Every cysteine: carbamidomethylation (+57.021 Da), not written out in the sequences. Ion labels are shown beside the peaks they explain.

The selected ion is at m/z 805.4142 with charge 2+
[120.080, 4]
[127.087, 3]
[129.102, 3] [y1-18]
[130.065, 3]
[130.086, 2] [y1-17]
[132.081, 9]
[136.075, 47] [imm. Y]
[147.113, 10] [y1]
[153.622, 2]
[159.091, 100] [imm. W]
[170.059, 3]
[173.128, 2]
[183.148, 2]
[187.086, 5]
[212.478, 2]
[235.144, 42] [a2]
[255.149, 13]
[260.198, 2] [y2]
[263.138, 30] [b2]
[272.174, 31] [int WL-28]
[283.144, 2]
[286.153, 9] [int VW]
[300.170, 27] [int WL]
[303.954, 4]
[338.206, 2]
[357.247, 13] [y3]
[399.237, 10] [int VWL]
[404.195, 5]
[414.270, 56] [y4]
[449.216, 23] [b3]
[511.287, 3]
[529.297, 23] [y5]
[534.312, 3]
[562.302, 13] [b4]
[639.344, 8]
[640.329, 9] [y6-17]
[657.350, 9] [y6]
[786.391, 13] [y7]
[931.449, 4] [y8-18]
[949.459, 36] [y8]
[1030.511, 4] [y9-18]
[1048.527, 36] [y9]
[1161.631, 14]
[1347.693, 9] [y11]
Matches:
1. YVWLVYEQN(deam)GPLK (confidence 99%)
Modified residues: deamidation on N9; Elemental formula: C78H112N16O21; Calculated mass: 1608.8188 Da; Intensity explained: 86%; Bond coverage: 11 of 12; Protein match: Phosphatidylethanolamine-binding protein 1 (PEBP1, A0ABI7Z938)

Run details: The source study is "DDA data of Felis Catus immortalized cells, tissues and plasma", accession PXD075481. Organism(s): Felis catus. Sample details: material: brain tissue; health: healthy. enzyme=trypsin. How were the spectra acquired? On Q Exactive HF, using HCD.